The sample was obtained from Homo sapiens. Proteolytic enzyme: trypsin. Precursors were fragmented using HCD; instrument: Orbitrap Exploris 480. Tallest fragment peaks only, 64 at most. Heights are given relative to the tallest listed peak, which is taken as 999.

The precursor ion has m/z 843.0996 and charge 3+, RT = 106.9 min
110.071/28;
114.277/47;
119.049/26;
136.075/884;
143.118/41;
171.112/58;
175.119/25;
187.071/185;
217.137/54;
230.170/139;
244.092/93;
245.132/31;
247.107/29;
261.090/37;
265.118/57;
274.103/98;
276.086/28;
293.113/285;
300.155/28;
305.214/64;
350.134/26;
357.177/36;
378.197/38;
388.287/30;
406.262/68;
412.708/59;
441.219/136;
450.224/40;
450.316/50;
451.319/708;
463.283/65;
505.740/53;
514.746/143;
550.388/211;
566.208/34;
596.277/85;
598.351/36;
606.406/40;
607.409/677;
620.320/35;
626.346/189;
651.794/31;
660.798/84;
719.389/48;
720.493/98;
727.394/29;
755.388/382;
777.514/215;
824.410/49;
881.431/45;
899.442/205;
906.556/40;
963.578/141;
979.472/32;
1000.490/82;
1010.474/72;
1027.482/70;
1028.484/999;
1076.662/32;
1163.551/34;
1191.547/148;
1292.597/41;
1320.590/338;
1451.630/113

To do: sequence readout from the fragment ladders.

The precursor, m/z 843.0996 with charge state 3+, has neutral mass 2526.277 Da.

y ladder as read from the C-terminus, with water plus a proton (19.018) as the base:
y1 451.319: +432.301 = K(+304.21)
y2 550.388: +99.069 = V
y3 607.409: +57.021 = G
y4 720.493: +113.084 = L/I
y5 777.514: +57.021 = G
y6 906.556: +129.042 = E
y7 963.578: +57.022 = G
y8 1076.662: +113.084 = L/I
Difference between MH+ and the last y ion: 1450.62 = an unresolved gap

b series from the N-terminal end, starting value H+ (1.007):
b1 406.262: +405.255 = T with the terminal +304.21
b2 463.283: +57.021 = G
b3 626.346: +163.063 = Y
b4 755.388: +129.042 = E
b6 899.442: +144.054 = possibly G + S
b7 1028.484: +129.042 = E
b8 1191.547: +163.063 = Y
b9 1320.590: +129.043 = E
b10 1451.630: +131.040 = M

So far the sequence reads [TMTpro]-TGYE(144.054 Da)EYEMLGEGLGVK[TMTpro], with masses in place of the unread parts. L stands for leucine or isoleucine, which have the same mass.

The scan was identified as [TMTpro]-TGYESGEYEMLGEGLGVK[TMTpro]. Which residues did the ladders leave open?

144.054 Da is SG, whose residues add up to 144.053.
Total: 2526.281 Da calculated, 2526.277 Da from the precursor.

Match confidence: 0.99
Labelled peaks:
136.075 Imm-Y
143.118 int(LG-CO)
171.112 int(LG)
187.071 int(GE)
217.137 int(ML-CO)
244.092 int(GEG)
245.132 int(ML)
261.090 int(EM)
265.118 int(YE-CO)
274.103 int(ESG)
293.113 int(YE)
300.155 int(LGE)
305.214 tag ion
350.134 int(GYE)
357.177 int(LGEG)
406.262 b1+
451.319 y1+
463.283 b2+
550.388 y2+
598.351 a3+
607.409 y3+
626.346 b3+
720.493 y4+
727.394 a4+
755.388 b4+
777.514 y5+
824.410 b5-H2O+
881.431 b6-H2O+
899.442 b6+
906.556 y6+
963.578 y7+
1000.490 a7+
1010.474 b7-H2O+
1028.484 b7+
1076.662 y8+
1163.551 a8+
1191.547 b8+
1292.597 a9+
1320.590 b9+
1451.630 b10+